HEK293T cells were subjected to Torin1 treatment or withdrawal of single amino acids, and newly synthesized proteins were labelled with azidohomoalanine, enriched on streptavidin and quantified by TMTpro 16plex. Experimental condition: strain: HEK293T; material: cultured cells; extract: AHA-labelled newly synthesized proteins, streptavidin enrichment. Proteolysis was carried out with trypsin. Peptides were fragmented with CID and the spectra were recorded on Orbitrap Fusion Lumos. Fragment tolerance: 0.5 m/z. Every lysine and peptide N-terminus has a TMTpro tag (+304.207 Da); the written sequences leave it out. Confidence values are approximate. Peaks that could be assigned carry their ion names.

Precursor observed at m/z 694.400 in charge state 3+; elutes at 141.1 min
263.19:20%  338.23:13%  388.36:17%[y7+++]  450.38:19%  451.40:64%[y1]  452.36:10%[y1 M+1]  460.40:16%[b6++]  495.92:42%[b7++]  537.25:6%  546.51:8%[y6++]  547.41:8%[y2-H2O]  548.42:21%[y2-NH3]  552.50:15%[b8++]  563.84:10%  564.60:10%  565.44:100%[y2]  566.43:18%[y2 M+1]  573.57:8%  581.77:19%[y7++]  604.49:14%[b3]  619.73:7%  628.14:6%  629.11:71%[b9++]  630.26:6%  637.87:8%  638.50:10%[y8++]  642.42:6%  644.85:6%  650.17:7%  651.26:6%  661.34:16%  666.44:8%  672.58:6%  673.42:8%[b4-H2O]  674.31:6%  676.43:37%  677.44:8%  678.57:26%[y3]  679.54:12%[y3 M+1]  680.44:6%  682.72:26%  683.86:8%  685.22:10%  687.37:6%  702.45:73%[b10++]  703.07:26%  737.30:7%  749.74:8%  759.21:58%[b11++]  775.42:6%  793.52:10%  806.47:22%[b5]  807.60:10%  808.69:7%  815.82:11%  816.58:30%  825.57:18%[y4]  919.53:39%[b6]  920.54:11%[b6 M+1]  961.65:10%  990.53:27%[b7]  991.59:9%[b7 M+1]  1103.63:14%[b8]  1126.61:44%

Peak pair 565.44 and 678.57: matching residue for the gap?
The gap amounts to 113.13; the matching residue is leucine or isoleucine (L/I) at residue mass 113.08.

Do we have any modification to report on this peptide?
Yes, this peptide carries oxidation on H9.

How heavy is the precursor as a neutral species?
2080.178 Da, the result of (m/z minus 1.00728) times 3.

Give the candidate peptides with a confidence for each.
DALSDLALH(ox)FLNK (prob. 90%)

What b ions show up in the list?
b3, b5, b6, b7, b8, b9, b10 and b11.

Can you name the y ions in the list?
y1, y2, y3, y4, y6, y7 and y8.

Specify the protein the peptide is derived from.
T-complex protein 1 subunit delta (CCT4, P50991), residues 307 to 319.

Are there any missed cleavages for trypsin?
None were missed.